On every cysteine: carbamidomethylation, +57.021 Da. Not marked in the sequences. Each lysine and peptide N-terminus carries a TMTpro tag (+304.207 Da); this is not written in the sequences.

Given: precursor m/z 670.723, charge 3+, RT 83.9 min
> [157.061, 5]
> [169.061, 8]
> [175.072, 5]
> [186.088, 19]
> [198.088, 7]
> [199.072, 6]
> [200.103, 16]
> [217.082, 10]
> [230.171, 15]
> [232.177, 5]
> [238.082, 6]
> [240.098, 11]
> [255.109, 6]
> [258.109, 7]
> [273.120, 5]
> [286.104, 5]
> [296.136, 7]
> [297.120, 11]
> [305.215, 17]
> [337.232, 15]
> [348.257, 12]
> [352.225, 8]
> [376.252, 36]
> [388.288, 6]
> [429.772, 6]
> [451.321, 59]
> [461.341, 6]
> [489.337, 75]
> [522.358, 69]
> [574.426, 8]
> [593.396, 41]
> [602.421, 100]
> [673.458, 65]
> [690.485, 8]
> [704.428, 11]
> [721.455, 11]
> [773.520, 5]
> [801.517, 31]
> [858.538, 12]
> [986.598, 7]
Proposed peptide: ALLAQGQSSEQAAK
Probability: 0.99
Other candidates: none close
Modifications: only the fixed ones
Elemental formula: C74[13C]14H150N20[15N]4O28
Calculated mass: 2009.1402 Da
Bonds covered: 11 of 13
Protein match: Protein deacetylase HDAC6 (Hdac6, A0A8I6GM68)
Taxon: Rattus norvegicus
Order not shown by the fragments: S8-E10
Peak assignments: [(157.061, "int. SS-H2O"), (175.072, "int. SS"), (186.088, "int. QG"), (199.072, "int. SE-H2O"), (200.103, "int. AQ"), (217.082, "int. SE"), (240.098, "int. EQ-H2O"), (255.109, "int. GQS-H2O"), (258.109, "int. EQ"), (273.120, "int. GQS"), (305.215, "whole tag"), (348.257, "a1"), (376.252, "b1"), (451.321, "y1"), (461.341, "a2"), (489.337, "b2"), (522.358, "y2"), (574.426, "a3"), (593.396, "y3"), (602.421, "b3"), (673.458, "b4"), (704.428, "y4-NH3"), (721.455, "y4"), (773.520, "a5"), (801.517, "b5"), (858.538, "b6"), (986.598, "b7")]

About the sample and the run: Sample: Rattus norvegicus. Conditions of this sample: material: whole brain. Proteolysis was carried out with trypsin. Which instrument and fragmentation? Orbitrap Fusion and HCD.